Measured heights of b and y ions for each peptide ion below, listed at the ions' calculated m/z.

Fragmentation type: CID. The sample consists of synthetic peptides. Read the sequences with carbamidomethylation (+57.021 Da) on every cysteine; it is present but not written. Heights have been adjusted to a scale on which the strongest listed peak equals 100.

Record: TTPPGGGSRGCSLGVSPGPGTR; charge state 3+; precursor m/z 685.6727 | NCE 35
584.315 10 y6
671.347 20 y7
736.352 10 b16^2
878.431 30 y19^2
926.958 100 y20^2

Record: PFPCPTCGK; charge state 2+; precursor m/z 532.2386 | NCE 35
245.128 23 b2
410.178 85 y7^2
483.712 6 y8^2
502.212 4 b4
562.265 8 y5
722.296 2 y6
819.349 100 y7

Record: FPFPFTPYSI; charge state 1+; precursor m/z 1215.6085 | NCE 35
382.197 2 y3
392.197 7 b3
479.250 38 y4
489.250 10 b4
580.298 16 y5
636.318 12 b5
737.366 50 b6
824.419 100 y7
834.419 2 b7
971.487 45 y8
997.482 19 b8
1068.540 11 y9
1084.514 20 b9

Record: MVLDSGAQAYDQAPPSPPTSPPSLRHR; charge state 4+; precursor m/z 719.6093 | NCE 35
231.116 1 b2
344.200 1 b3
415.567 2 y11^3
459.227 2 b4
509.279 100 y14^3
532.958 2 y15^3
574.320 1 y10^2
613.987 2 y17^3
622.847 5 y11^2
666.363 3 y12^2
668.395 2 y5
674.318 2 b7
692.020 3 y19^3
763.415 85 y14^2
765.448 2 y6
777.393 1 y22^3
798.934 7 y15^2
802.376 2 b8
806.403 2 y23^3
844.746 6 y24^3
862.963 3 y16^2
873.413 4 b9
882.440 33 y25^3
915.463 5 y26^3
920.477 4 y17^2
1036.477 3 b10
1037.527 2 y19^2
1350.599 10 b13
1351.156 8 b26^2

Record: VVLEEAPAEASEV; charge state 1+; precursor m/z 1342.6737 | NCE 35
570.313 1 b5
641.350 14 b6
702.330 100 y7
738.403 5 b7
773.368 25 y8
809.440 17 b8
902.410 8 y9
938.483 54 b9
1009.520 83 b10
1031.453 10 y10
1096.552 40 b11
1144.537 19 y11
1225.595 90 b12
1243.605 2 y12

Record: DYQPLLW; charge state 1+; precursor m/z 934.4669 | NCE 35
318.181 3 y2
407.156 4 b3
504.209 1 b4
528.318 50 y4
617.293 10 b5
656.377 4 y5
730.377 100 b6

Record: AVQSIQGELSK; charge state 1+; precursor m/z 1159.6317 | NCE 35
347.229 5 y3
386.203 10 b4
476.271 8 y4
499.287 16 b5
533.293 100 y5
627.346 13 b6
661.352 78 y6
684.367 16 b7
774.436 41 y7
813.410 45 b8
861.468 84 y8
926.494 38 b9
989.526 43 y9
1013.526 27 b10
1088.595 6 y10

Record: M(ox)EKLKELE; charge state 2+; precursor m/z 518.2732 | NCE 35
148.060 4 y1
259.645 3 y4^2
261.145 22 y2
277.085 9 b2
316.187 2 y5^2
323.683 5 b5^2
380.234 10 y6^2
388.205 8 b6^2
390.187 10 y3
405.180 11 b3
444.755 100 y7^2
631.366 34 y5
646.359 16 b5
759.461 27 y6
775.402 17 b6
888.504 18 y7

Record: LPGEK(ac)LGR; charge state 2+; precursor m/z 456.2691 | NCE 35
211.144 3 b2
232.140 2 y2
345.224 3 y3
351.201 3 y6^2
397.208 2 b4
399.727 100 y7^2
515.330 6 y4
567.314 1 b5
644.373 2 y5
680.398 1 b6
701.394 19 y6
798.447 5 y7

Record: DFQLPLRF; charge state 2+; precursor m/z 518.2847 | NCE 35
166.086 3 y1
263.103 9 b2
266.666 3 y4^2
322.187 5 y2
387.237 21 y6^2
391.161 30 b3
435.745 24 b7^2
460.771 2 y7^2
504.245 52 b4
532.324 100 y4
645.408 41 y5
714.382 3 b6
773.467 17 y6
870.483 11 b7

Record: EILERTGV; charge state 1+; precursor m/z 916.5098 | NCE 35
356.218 3 b3
432.257 50 y4
485.261 4 b4
561.299 5 y5
641.362 48 b5
674.383 8 y6
742.409 11 b6
787.467 100 y7
799.431 35 b7